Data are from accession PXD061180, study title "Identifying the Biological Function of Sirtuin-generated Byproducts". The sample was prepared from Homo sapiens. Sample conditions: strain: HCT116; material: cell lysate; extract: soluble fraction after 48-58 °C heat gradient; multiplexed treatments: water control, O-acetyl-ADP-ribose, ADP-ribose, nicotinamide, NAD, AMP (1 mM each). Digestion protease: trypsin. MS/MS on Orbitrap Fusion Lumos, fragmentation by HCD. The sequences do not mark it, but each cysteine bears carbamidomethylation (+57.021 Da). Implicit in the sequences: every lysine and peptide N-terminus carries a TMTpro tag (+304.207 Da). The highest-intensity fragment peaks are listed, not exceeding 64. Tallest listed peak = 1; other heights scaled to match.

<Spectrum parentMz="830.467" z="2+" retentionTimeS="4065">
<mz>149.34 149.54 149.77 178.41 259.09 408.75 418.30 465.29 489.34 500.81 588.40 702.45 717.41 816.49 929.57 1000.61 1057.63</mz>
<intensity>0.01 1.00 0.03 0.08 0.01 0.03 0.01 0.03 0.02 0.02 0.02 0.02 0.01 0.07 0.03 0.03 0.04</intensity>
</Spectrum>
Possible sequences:
1) LAVNNIAGIEEVN (99%)
PTMs: only the fixed ones
Backbone bonds with an ion: 8 of 12
Protein: Transcription factor BTF3 homolog 4 (BTF3L4, Q96K17)
Position in protein: 46-58
Taxon: Homo sapiens
Measured neutral mass: 1658.919 Da
Cleavage: one end was not made by the enzyme
Residues whose order the peaks leave open: I9-N13
Fragment ions:
  418.30 b_1
  489.34 b_2
  588.40 b_3
  702.45 b_4
  816.49 b_5
  929.57 b_6
  1000.61 b_7
  1057.63 b_8